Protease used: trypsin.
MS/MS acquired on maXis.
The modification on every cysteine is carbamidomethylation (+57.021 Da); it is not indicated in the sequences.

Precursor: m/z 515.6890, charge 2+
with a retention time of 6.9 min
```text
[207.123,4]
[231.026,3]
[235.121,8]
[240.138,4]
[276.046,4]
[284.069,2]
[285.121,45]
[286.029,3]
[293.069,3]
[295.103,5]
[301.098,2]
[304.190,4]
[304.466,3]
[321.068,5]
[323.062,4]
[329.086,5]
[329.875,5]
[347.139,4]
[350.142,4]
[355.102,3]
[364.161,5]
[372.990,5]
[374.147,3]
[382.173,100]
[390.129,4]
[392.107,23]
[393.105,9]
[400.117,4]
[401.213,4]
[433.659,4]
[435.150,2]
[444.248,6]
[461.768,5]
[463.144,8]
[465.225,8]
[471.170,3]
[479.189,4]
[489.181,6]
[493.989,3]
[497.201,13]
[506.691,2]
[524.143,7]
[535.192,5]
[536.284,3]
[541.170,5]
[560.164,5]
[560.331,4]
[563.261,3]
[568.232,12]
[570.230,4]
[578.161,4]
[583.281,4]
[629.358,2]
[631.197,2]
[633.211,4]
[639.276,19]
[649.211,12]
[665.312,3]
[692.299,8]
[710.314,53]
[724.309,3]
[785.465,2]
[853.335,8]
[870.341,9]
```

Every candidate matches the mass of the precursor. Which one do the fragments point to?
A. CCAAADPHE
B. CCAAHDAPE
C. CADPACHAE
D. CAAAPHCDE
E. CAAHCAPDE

A (CCAAADPHE). Counting the matched b and y ions gives 11 for A, 7 for B, 1 for C, 2 for D and 1 for E.

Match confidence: confident
Marked peaks: 285.12: y2; 382.17: y3; 497.20: y4; 568.23: y5; 639.28: y6; 710.31: y7; 870.34: y8; 321.07: b2; 392.11: b3; 463.14: b4; 649.21: b6; 364.16: y3-18; 479.19: y4-18; 692.30: y7-18; 631.20: b6-18; 435.15: a4; 506.69: precursor-18(2+); 207.12: int. PH-28; 235.12: int. PH